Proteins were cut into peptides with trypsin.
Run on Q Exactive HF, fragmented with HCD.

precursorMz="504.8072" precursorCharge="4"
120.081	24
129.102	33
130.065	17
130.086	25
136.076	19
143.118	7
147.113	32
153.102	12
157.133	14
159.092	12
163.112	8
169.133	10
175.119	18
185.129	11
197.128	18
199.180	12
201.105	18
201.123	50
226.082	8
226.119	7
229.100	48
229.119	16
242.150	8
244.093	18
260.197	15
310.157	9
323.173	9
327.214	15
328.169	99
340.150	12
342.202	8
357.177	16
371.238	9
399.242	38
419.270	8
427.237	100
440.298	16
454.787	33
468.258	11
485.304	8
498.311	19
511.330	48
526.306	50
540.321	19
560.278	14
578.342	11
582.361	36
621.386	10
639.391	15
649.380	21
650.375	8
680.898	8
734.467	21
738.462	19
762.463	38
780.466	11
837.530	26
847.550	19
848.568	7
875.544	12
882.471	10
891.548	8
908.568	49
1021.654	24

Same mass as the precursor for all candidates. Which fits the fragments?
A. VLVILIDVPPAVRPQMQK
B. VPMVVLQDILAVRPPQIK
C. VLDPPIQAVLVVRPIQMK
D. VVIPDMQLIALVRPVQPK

B
Matches (b and y ions) = 1 for A, 17 for B, 1 for C and 3 for D.

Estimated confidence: 0.99
What each peak is:
mz,ion
129.10,y1-H2O
130.09,y1-NH3
147.11,y1
157.13,int(LA-CO)
169.13,a2
185.13,int(LA)
197.13,b2
201.11,int(PM-CO)
201.12,int(DI-CO)
226.12,int(PQ)
229.10,int(PM)
229.12,int(DI)
242.15,int(LQ)
244.09,int(QD)
260.20,y2
310.16,b3-H2O
323.17,int(PPQ)
327.21,int(AVR)
328.17,b3
342.20,int(DIL)
357.18,int(LQD)
399.24,a4
419.27,y7++
427.24,b4
440.30,int(LAVR)
454.79,y8++
485.30,y4
498.31,a5
511.33,y9++
526.31,b5
540.32,int(PMVVL)
582.36,y5
639.39,b6
680.90,y12-NH3++
738.46,y6
837.53,y7
882.47,b8
891.55,y8-NH3
908.57,y8
1021.65,y9